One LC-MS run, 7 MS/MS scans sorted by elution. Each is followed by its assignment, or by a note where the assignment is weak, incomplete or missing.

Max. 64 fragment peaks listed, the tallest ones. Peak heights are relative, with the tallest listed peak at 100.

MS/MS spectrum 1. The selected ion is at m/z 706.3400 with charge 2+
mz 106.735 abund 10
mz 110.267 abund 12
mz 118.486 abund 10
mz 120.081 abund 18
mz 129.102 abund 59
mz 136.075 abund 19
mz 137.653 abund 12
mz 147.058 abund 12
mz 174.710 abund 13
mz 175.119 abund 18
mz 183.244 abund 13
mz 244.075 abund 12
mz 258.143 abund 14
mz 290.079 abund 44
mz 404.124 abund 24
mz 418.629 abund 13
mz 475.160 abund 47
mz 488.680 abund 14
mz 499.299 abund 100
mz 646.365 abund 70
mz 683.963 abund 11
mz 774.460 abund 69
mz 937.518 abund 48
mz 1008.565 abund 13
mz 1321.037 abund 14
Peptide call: [Carbamyl]-MDNAYKFPNLR
Confidence: 90%
Not ruled out: none
Formula: C62H94N18O18S
Monoisotopic mass: 1410.6714 Da
Source protein: Aldehyde oxidase (AOX1, Q06278)
Fragment assignments:
ion	m/z
y1	175.119
y4	499.299
y5	646.365
y6	774.460
y7	937.518
y8	1008.565
b2	290.079
b3	404.124
b4	475.160
a1	147.058
imm(F)	120.081
imm(Y)	136.075

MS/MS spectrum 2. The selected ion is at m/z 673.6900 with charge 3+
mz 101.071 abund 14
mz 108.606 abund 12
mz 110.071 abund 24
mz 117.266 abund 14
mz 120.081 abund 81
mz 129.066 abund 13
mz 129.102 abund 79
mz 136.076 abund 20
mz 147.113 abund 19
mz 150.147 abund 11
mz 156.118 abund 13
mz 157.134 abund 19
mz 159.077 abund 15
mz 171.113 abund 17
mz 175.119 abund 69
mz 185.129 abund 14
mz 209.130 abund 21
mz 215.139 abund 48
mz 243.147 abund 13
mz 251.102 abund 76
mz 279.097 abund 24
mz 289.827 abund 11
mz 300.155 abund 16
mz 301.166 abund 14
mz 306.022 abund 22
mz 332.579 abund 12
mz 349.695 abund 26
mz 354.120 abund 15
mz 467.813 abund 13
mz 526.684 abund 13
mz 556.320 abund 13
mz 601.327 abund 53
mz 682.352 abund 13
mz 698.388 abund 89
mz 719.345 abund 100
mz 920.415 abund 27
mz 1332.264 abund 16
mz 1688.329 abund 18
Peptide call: LADAFNKLTASSTPPTLDR picked at isotope +1
Confidence: 80%
Not ruled out: LADAFN[Deamidated]KLTASSTPPTLDR (10%)
The 1 Da shift has two readings: isotope or deamidation.
Source protein: Exportin-4 (XPO4, Q9C0E2)
Fragment assignments (top candidate):
ion	m/z
y1	175.119
y5	601.327
y5++	301.166
y6	698.388
y6++	349.695
b2	185.129
b3	300.155
a2	157.134
imm(F)	120.081

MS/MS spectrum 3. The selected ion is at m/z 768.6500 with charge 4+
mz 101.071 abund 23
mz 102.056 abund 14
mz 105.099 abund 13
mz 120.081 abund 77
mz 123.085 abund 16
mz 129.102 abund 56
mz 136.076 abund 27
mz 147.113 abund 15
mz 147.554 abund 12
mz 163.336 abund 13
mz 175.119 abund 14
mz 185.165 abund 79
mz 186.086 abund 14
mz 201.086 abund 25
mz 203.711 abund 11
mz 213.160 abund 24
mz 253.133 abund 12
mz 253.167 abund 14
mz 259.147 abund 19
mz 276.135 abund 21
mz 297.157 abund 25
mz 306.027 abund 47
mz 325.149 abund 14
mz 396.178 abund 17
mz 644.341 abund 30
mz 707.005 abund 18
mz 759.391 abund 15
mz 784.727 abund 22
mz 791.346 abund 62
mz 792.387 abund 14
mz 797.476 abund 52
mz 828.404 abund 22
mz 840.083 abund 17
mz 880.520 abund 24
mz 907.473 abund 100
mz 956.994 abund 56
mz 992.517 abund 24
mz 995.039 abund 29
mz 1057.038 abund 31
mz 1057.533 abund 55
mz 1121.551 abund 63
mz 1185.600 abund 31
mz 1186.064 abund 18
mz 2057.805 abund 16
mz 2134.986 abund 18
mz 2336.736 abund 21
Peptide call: LVQGGVFQEEAVTEALRAPGKVPNC[Carbamidomethyl]SGTR picked at isotope +1
Confidence: 85%
Not ruled out: none
Formula: C131H216N40O43S
Monoisotopic mass: 3069.5666 Da
Source protein: 5-oxoprolinase (OPLAH, O14841)
Fragment assignments:
ion	m/z
y1	175.119
y7	791.346
y7++	396.178
y17++	907.473
y18++	956.994
y19++	992.517
y20++	1057.038
y21++	1121.551
y22++	1185.600
b2	213.160
y10-H2O	1057.533
a2	185.165
QG internal	186.086
EA internal	201.086
FQ internal	276.135
imm(Q)	101.071
imm(E)	102.056
imm(F)	120.081

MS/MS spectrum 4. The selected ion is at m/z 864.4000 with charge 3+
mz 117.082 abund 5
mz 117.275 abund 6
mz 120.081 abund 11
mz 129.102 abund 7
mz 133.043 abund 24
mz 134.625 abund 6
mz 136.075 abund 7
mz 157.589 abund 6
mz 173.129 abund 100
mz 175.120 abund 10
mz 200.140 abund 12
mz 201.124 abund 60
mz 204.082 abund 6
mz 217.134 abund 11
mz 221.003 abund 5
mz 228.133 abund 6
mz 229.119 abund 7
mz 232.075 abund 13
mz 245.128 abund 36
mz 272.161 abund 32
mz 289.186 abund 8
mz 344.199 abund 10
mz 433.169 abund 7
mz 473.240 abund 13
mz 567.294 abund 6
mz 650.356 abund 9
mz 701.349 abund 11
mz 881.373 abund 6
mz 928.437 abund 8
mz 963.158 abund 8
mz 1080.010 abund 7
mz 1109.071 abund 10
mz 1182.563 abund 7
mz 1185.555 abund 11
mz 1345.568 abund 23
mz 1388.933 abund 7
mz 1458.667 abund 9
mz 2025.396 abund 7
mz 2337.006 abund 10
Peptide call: SIAC[Carbamidomethyl]PFVEVEIC[Carbamidomethyl]GAEYDNNKFK picked at isotope +1
Confidence: 90%
Not ruled out: none
Formula: C114H172N28O37S2
Monoisotopic mass: 2589.1880 Da
Source protein: 1-phosphatidylinositol 4,5-bisphosphate phosphodiesterase gamma-2 (PLCG2, P16885)
Fragment assignments:
ion	m/z
y5	650.356
y10	1185.555
y12	1458.667
y18++	1080.010
b2	201.124
b3	272.161
y1-H2O	129.102
a2	173.129
AC[Carbamidomethyl]-CO internal	204.082
PF-CO internal	217.134
VE internal	229.119
AC[Carbamidomethyl] internal	232.075
PF internal	245.128
PFV internal	344.199
PFVE internal	473.240
PFVEVE internal	701.349
imm(F)	120.081
imm(C(cam))	133.043
imm(Y)	136.075

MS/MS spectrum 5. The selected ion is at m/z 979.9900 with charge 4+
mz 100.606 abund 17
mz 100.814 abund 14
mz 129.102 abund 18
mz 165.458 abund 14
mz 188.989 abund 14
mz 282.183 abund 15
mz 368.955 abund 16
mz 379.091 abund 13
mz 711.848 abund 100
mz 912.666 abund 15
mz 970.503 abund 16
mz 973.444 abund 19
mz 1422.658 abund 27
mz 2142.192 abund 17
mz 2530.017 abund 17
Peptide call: GPDQYKIPAIC[Carbamidomethyl]DM[Oxidation]PTELHIALLPPSQNSNTLYSSK picked at isotope +2
Confidence: 50%
Not ruled out: GPDQYKIPAIC[Carbamidomethyl]DMP[Oxidation]TELHIALLPPSQNSNTLYSSK picked at isotope +2 (5%)
These differ only in where the modification sits.
Fragment assignments (top candidate):
ion	m/z
y13	1422.658
y13++	711.848
b9	970.503
b17++	973.444
y1-H2O	129.102
IPA internal	282.183

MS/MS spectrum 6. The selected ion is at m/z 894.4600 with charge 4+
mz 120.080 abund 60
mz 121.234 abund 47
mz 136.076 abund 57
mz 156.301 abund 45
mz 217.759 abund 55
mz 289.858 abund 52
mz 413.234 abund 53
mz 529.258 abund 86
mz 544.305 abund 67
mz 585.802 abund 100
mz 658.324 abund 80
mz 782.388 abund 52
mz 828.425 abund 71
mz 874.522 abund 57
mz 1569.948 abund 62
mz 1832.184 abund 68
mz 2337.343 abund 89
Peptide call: IRHHPANAC[Carbamidomethyl]LIPIC[Carbamidomethyl]SLYGAAVTTVEGIGSTHTR picked at isotope +2
Confidence: 60%
Not ruled out: none
Fragment assignments:
ion	m/z
y6	658.324
y8	828.425
b4	544.305
b9++	529.258
b10++	585.802
imm(Y)	136.076

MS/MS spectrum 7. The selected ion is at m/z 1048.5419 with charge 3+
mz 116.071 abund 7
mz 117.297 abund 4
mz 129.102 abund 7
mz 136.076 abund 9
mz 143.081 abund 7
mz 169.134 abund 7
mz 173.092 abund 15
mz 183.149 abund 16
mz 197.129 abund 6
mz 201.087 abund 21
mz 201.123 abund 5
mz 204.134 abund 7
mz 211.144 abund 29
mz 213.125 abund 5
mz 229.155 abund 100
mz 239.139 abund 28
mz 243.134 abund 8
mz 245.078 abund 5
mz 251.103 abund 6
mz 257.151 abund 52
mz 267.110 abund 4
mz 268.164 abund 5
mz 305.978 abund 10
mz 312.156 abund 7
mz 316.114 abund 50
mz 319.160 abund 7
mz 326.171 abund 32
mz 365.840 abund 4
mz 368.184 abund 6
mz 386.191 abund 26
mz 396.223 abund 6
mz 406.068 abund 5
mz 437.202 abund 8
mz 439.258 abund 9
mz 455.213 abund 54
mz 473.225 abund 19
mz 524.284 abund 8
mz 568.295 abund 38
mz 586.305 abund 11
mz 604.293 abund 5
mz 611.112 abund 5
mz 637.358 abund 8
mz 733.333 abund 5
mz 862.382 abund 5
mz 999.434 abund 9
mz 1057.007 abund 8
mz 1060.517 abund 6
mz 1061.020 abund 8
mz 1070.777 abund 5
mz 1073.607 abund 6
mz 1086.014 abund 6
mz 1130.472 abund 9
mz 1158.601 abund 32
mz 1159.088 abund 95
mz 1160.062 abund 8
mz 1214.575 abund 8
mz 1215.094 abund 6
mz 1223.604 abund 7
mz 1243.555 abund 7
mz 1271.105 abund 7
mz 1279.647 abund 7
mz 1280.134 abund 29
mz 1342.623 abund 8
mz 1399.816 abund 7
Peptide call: [Acetyl]-TIESILEPVAQQISHLVIMHEEGEVDGK
Confidence: 90%
Not ruled out: none
Formula: C137H223N35O47S
Monoisotopic mass: 3142.5856 Da
Source protein: Vinculin (VCL, P18206)
Fragment assignments:
ion	m/z
y2	204.134
y3	319.160
y6	604.293
y7	733.333
y8	862.382
y9	999.434
y10	1130.472
y11	1243.555
y12	1342.623
y19++	1060.517
y23++	1279.647
b2	257.151
b3	386.191
b4	473.225
b5	586.305
y1-H2O	129.102
y22-NH3++	1214.575
b2-H2O	239.139
b3-H2O	368.184
b4-H2O	455.213
b5-H2O	568.295
a1	116.071
a2	229.155
PV-CO internal	169.134
PV internal	197.129
SI internal	201.123
IE internal	243.134
HE internal	267.110
PVA internal	268.164
EEG internal	316.114
EPV internal	326.171
PVAQ internal	396.223
PVAQQ internal	524.284
y19++ isotope	1061.020

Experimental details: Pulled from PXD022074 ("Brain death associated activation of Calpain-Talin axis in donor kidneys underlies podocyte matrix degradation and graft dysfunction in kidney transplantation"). The sample was prepared from Homo sapiens. Conditions of this sample: run type: fraction series; material: kidney cortex biopsy, pooled; fraction: gel slice 06. Digestion was done with trypsin. MS/MS acquired on Q Exactive HF.